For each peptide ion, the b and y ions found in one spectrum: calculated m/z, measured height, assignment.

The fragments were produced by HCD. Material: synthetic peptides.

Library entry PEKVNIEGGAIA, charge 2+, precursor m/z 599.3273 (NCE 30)
203.139	39	y2
227.103	9	b2
274.176	1	y3
355.198	10	b3
388.219	2	y5
405.721	2	b7++
434.232	5	b8++
454.266	7	b4
462.743	7	b9++
498.261	48	b10++
517.262	4	y6
554.803	7	b11++
568.309	10	b5
681.393	15	b6
810.436	11	b7
867.457	6	b8
924.479	8	b9
971.552	3	y10
995.516	100	b10
1100.595	2	y11
1108.600	2	b11

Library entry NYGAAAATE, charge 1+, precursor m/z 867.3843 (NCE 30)
249.108	35	y2
278.114	85	b2
335.135	93	b3
406.172	100	b4
477.209	64	b5
548.246	48	b6
619.283	25	b7

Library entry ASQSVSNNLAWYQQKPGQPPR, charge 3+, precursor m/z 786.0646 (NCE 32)
159.076	8	b2
175.119	9	y1
272.172	1	y2
287.135	4	b3
326.182	3	y6++
369.224	52	y3
374.167	10	b4
473.235	3	b5
554.305	6	y5
599.820	14	y10++
651.357	100	y6
692.860	16	y11++
728.378	25	y12++
779.452	18	y7
784.920	10	y13++
841.942	8	y14++
898.963	10	y15++
907.511	18	y8
942.479	39	y16++
992.013	10	y17++
1035.569	38	y9
1091.537	4	b20++
1198.633	32	y10
1384.712	21	y11
1455.749	17	y12
1568.833	1	y13

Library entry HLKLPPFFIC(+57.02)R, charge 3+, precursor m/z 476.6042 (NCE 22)
175.119	3	y1
224.620	3	y3++
246.668	1	b4++
251.150	14	b2
295.195	80	b5++
298.155	14	y4++
335.150	16	y2
343.721	44	b6++
379.245	4	b3
417.255	100	b7++
420.215	8	y6++
448.234	46	y3
468.742	94	y7++
490.789	44	b8++
492.329	19	b4
525.284	2	y8++
547.331	9	b9++
589.331	14	y9++
595.302	96	y4
627.347	2	b10++
645.873	19	y10++
742.370	41	y5
833.503	6	b7
839.423	47	y6
936.476	6	y7
980.572	2	b8
1049.560	3	y8

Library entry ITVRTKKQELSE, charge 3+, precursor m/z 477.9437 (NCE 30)
148.060	58	y1
215.139	10	b2
235.092	32	y2
348.177	1	y3
414.277	2	b7++
470.309	2	b4
542.827	32	b9++
559.812	3	y9++
571.356	2	b5
599.369	46	b10++
609.346	33	y10++
642.885	53	b11++
659.870	100	y11++
699.451	5	b6
733.373	2	y6